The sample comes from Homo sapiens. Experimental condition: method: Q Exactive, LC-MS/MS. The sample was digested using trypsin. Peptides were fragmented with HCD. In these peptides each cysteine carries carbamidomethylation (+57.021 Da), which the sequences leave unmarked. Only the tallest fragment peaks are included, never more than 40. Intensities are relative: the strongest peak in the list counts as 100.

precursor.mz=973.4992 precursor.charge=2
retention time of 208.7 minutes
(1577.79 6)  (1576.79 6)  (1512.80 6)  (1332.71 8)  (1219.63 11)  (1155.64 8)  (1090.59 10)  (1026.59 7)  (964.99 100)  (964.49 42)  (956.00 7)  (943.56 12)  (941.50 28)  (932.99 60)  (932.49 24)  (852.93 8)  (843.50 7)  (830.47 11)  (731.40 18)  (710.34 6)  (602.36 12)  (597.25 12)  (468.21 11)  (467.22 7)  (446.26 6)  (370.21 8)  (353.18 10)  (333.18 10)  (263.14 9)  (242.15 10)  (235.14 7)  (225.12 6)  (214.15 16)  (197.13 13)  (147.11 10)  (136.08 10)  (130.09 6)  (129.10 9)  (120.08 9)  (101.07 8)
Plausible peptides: {"QLQDELEM(ox)LVERLGEK": "confident"}
Modifications: oxidation on M8
Intensity explained: 74%
Cleavages seen: 12 of 15
Neutral mass: 1944.984 Da
Residues whose order the peaks leave open: Q1-L2, D4-E5, G14-E15
Peak assignments: y1 147.11; y3 333.18; y4 446.26; y5 602.36; y6 731.40; y7 830.47; y8 943.56; y9 1090.59; y10 1219.63; y11 1332.71; y13 1576.79; y14^2 852.93; b2 242.15; b3 370.21; y1-H2O 129.10; y1-NH3 130.09; y9-CH4SO 1026.59; y10-CH4SO 1155.64; y13-CH4SO 1512.80; b2-NH3 225.12; b3-NH3 353.18; b4-H2O 467.22; b4-NH3 468.21; b5-NH3 597.25; b6-NH3 710.34; a1 101.07; a2 214.15; precursor-CH4SO^2 941.50; precursor-H2O^2 964.49; precursor-NH3^2 964.99; y13 13C 1577.79